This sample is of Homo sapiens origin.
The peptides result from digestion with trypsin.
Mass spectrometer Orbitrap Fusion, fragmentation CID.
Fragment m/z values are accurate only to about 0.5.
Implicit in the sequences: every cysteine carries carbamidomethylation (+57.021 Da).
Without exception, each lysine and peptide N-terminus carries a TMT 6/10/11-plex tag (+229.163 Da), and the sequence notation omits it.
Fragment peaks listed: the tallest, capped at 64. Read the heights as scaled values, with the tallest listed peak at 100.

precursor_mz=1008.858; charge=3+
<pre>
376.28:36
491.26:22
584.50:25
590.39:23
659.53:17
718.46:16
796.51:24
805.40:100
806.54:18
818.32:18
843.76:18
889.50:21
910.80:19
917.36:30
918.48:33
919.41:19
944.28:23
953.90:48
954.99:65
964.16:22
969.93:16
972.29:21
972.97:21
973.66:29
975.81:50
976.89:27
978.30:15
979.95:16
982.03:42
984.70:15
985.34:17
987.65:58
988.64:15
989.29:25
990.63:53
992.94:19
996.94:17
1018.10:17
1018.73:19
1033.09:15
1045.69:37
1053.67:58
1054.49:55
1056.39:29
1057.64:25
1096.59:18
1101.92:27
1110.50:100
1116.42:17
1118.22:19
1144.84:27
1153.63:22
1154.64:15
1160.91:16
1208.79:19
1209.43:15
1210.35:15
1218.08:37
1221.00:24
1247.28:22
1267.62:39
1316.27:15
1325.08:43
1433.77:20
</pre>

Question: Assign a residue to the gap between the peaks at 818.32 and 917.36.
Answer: The interval measures 99.04 and matches valine (V), residue mass 99.07.

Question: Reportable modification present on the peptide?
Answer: No.

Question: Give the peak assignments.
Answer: {"y1": 376.28, "y2": 491.26, "y3": 590.39, "y4": 718.46, "y5": 805.40, "y6": 918.48, "y7": 989.29, "y10": 1433.77, "y14++": 954.99, "y15++": 990.63, "y19++": 1221.00, "b3": 584.50, "b5": 818.32, "b6": 917.36, "b10++": 659.53, "b12++": 796.51, "b14++": 953.90, "b15++": 1018.73, "b17++": 1110.50, "b19++": 1218.08, "b20++": 1267.62, "b21++": 1325.08, "b21-H2O++": 1316.27, "b13++ or a6": 889.50, "y5 iso1": 806.54, "y6 iso1": 919.41}

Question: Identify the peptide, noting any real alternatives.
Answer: LIQPHVQASNNCWEEAISQVDK (very strong, 99%)